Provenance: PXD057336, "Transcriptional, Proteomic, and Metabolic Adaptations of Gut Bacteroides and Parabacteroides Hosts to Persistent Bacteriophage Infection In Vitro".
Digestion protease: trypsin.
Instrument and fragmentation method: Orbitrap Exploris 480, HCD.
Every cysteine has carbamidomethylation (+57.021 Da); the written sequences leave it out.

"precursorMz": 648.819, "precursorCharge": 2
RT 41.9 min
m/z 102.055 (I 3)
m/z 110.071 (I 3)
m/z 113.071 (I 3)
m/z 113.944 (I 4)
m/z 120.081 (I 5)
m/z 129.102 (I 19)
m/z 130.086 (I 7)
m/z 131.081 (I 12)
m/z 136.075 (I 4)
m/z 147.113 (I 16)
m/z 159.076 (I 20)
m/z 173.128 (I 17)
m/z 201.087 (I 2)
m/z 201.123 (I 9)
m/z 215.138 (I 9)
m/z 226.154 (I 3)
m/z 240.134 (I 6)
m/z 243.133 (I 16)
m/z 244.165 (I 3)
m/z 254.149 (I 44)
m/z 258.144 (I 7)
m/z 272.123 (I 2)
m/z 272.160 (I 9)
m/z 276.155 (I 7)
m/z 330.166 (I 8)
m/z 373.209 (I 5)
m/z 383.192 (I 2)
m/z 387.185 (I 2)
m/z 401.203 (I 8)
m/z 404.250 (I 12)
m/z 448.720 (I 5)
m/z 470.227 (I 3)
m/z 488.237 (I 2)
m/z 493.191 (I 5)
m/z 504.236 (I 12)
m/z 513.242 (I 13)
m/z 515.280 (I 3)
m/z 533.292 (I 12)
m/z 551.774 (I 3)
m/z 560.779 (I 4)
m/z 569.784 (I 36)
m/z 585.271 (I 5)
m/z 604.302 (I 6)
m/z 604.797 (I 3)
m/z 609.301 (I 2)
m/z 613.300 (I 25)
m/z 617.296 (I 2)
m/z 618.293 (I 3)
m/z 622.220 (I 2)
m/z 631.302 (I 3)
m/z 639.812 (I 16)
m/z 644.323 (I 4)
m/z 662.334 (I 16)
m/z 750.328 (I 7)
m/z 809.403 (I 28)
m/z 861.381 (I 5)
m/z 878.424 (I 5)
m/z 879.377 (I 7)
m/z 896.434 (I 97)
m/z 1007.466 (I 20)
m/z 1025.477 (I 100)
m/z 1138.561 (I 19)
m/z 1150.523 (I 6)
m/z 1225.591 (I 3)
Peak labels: y_1 +K = 147.113; y_2 +E = 276.155; y_3 +K = 404.250; y_4 +E = 533.292; y_5 +E = 662.334; y_6 +F = 809.403; y_7 +S = 896.434; y_7++ = 448.720; y_8 +E = 1025.477; y_8++ = 513.242; y_9 +I = 1138.561; y_9++ = 569.784; y_10 +S = 1225.591; y_10++ = 613.300; b_2 +AS = 159.076; b_3 +I = 272.160; b_4 +E = 401.203; b_5 +S = 488.237; b_10 = 1150.523; y_1-H2O = 129.102; y_1-NH3 = 130.086; y_2-H2O = 258.144; y_4-H2O = 515.280; y_5-H2O = 644.323; y_7-H2O = 878.424; y_8-H2O = 1007.466; y_8-H2O++ = 504.236; y_9-H2O++ = 560.779; b_3-H2O = 254.149; b_4-H2O = 383.192; b_5-H2O = 470.227; b_6-H2O = 617.296; a_2 = 131.081; a_3 = 244.165; a_4 = 373.209; prec-H2O++ = 639.812; internal SI-CO = 173.128; internal SI = 201.123; internal IE-CO = 215.138; internal IE = 243.133; internal SIE = 330.166; internal EEK = 387.185; internal ESFE = 493.191; imm E = 102.055; imm F = 120.081
Plausible peptides: {"ASIESFEEKEK": "confident, 99%"}
PTMs: none
Chemical formula: C56H89N13O22
Intensity explained: 90%
Source protein: CTP synthase (pyrG, A0A6N2SFB1)
Residues: 530-540
Protein's organism: Bacteroides intestinalis
Precursor neutral mass: 1295.623 Da
Residues whose order the peaks leave open: none